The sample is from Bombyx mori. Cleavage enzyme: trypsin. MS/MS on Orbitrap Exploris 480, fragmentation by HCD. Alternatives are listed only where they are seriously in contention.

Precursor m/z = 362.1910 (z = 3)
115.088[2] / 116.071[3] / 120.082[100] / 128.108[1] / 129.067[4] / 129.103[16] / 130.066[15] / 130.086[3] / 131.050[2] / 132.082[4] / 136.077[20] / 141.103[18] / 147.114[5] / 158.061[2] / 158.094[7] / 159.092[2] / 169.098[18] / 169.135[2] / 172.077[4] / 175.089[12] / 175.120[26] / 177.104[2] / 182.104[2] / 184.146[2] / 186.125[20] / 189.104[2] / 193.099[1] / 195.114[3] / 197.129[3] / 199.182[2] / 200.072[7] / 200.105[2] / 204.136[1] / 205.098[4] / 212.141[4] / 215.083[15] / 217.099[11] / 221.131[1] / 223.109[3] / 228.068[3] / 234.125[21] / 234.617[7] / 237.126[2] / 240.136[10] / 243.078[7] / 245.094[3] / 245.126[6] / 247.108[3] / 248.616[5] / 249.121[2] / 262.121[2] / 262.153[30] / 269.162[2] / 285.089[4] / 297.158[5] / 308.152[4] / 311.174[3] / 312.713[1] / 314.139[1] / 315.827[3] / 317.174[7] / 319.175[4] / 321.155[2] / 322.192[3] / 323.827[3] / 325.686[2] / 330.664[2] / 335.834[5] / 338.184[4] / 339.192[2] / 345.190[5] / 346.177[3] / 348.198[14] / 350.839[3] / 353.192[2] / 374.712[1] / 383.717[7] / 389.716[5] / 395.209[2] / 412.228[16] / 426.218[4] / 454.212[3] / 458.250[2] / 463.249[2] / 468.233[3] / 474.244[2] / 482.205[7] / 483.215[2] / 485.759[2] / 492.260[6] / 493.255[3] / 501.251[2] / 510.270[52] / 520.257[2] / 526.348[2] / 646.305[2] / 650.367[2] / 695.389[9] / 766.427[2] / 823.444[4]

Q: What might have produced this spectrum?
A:
1. NFGAK[Carbamidomethyl]FTSR | 90%

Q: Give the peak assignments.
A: 175.120 -> y1, 262.153 -> y2, 182.104 -> y3^2, 510.270 -> y4, 695.389 -> y5, 348.198 -> y5^2, 766.427 -> y6, 383.717 -> y6^2, 823.444 -> y7, 412.228 -> y7^2, 485.759 -> y8^2, 262.121 -> b2, 158.094 -> y1-17, 245.126 -> y2-17, 345.190 -> y3-18, 346.177 -> y3-17, 492.260 -> y4-18, 339.192 -> y5-18^2, 374.712 -> y6-18^2, 245.094 -> b2-17, 234.125 -> a2, 129.067 -> GA internal, 177.104 -> FG-28 internal, 205.098 -> FG internal, 120.082 -> imm F

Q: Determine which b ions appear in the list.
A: b2.